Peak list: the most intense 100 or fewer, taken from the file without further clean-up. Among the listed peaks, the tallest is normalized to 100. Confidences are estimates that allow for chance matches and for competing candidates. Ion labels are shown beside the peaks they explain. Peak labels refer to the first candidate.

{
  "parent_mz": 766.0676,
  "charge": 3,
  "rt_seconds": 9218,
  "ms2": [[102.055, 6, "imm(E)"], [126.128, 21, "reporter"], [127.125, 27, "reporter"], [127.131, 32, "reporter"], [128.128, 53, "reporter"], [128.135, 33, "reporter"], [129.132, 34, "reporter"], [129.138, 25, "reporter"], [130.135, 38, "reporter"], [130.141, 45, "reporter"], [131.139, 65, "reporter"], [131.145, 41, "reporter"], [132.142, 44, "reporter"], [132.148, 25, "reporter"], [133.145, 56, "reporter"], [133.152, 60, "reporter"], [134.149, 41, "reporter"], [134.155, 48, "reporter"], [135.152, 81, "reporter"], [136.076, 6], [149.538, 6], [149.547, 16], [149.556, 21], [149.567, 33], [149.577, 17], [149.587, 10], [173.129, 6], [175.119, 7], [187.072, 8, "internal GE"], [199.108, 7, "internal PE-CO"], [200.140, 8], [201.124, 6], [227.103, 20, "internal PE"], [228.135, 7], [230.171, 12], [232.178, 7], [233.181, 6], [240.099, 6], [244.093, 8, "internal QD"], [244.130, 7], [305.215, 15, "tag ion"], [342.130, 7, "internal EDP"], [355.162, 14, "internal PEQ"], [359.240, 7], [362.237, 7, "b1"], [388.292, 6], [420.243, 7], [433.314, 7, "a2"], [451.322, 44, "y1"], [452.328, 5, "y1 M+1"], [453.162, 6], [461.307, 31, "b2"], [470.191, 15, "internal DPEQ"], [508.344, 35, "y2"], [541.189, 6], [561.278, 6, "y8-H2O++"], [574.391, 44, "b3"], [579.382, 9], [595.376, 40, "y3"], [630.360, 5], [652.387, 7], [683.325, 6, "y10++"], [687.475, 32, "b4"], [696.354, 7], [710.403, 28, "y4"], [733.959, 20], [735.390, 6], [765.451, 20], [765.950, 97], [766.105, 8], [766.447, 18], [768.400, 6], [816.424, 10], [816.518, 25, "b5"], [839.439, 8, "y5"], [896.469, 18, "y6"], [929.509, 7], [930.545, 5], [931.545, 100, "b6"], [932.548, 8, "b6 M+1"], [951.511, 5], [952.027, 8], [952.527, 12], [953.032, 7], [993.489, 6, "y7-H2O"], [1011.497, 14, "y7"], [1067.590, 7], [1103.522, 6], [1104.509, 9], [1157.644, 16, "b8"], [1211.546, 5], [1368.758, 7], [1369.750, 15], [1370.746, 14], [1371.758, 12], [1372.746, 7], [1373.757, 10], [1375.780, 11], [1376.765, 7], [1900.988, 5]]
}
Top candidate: [TMTpro]-GVLLEDPEQDGEDSGK[TMTpro] (almost certain, 99%)
Monoisotopic mass: 2295.1727 Da
Cleavages seen: 14 of 15
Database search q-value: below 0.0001
Protein: Phosphatase and actin regulator 4 (Phactr4, Q501J7)
Location: 82-97

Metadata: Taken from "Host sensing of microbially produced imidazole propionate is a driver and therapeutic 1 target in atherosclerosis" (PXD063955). Organism(s): Mus musculus. The sample was digested using trypsin. Precursors were fragmented using HCD; instrument: Orbitrap Fusion.